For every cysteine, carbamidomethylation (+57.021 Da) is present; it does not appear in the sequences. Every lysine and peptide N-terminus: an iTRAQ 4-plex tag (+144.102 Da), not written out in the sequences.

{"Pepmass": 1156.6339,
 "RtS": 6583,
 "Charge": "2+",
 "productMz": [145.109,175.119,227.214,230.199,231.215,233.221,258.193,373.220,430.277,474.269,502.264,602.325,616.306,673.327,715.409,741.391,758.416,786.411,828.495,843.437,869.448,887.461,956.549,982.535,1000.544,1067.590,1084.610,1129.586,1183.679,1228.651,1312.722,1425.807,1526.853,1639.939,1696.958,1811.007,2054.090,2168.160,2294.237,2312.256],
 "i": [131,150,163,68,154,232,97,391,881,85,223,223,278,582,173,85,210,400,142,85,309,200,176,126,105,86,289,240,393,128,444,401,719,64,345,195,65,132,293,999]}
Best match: LDENGLTLEVQQLLGDGVVR
Confidence in the match: 99%
Mods: only the fixed ones | Molecular formula: C97[13C]3H170N27[15N]O34 | Mass error: +1.2 ppm | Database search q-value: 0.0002 | Protein match: ATP synthase subunit beta (atpD, Q5F4Z0) | Protein positions: 32-51 | Taxon: Neisseria gonorrhoeae | Residues the ladder does not order: G15-D16, G17-V19
Ion assignments:
ion	m/z
parent	2312.26
y4	430.28
y14	1526.85
b5	673.33
y12	1312.72
y13	1425.81
b6	786.41
y11	1183.68
b2	373.22
y16	1696.96
b7-H2O	869.45
y10	1084.61
b4	616.31
b9	1129.59
y6	602.33
b3	502.26
a6	758.42
b7	887.46
y17	1811.01
y9	956.55
y7	715.41
y1	175.12
y8	828.50
cleaved tag	145.11
b10	1228.65
b8-H2O	982.54
b8	1000.54
b1	258.19
y10-NH3	1067.59
a3	474.27
a1	230.20
y15	1639.94

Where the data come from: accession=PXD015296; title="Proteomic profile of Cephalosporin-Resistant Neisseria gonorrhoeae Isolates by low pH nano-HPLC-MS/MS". Organism: Neisseria gonorrhoeae. Sample conditions: material: cells; medium: GC agar; time: 20 h growth; extract: whole-cell lysate, tryptic peptides; itraq channels: reference strain ATCC 49226 (114) and three cephalosporin-resistant clinical isolates (115, 116, 117). Proteins were digested with trypsin. Mass spectrometer used: Q Exactive.